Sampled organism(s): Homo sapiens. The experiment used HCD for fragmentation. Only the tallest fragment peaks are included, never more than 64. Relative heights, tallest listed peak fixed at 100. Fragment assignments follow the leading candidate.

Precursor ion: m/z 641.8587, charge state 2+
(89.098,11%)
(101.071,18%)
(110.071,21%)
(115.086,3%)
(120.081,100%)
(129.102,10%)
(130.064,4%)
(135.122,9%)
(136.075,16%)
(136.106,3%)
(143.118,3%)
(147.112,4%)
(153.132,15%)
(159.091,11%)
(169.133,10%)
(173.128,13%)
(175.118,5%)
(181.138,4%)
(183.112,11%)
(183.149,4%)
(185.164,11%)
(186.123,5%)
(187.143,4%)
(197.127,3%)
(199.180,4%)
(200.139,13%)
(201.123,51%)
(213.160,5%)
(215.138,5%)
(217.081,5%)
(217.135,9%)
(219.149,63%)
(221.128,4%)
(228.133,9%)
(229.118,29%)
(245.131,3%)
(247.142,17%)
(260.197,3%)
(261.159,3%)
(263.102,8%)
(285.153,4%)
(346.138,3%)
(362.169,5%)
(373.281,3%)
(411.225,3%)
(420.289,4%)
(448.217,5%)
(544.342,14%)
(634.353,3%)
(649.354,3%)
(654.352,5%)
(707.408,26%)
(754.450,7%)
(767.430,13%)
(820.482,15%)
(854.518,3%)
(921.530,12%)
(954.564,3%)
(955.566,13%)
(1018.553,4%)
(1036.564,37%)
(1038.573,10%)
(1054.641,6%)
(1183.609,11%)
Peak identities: F immonium 120.081 | y1-18 129.102 | Y immonium 136.075 | y1 147.112 | int TL-28 187.143 | int TL-18 197.127 | int NL-28 200.139 | int TL 215.138 | int DT 217.081 | a2 219.149 | int NL 228.133 | b2 247.142 | y2 260.197 | int FD 263.102 | int GNL 285.153 | b3 362.169 | y3 373.281 | int LYGN 448.217 | y5 544.342 | y6 707.408 | y7 820.482 | y8 921.530 | y9-18 1018.553 | y9 1036.564
Ranking: {"VFDTLYGNLLK": "99%"}
Modifications: none | Elemental formula: C61H95N13O17 | Monoisotopic mass: 1281.6969 Da | Share of listed intensity explained: 52% | Bonds covered: 8 of 10 | Protein: Cytosolic purine 5'-nucleotidase (NT5C2, P49902) | Protein positions: 101-111 | Protein's organism: Homo sapiens | Order not shown by the fragments: V1-F2, G7-N8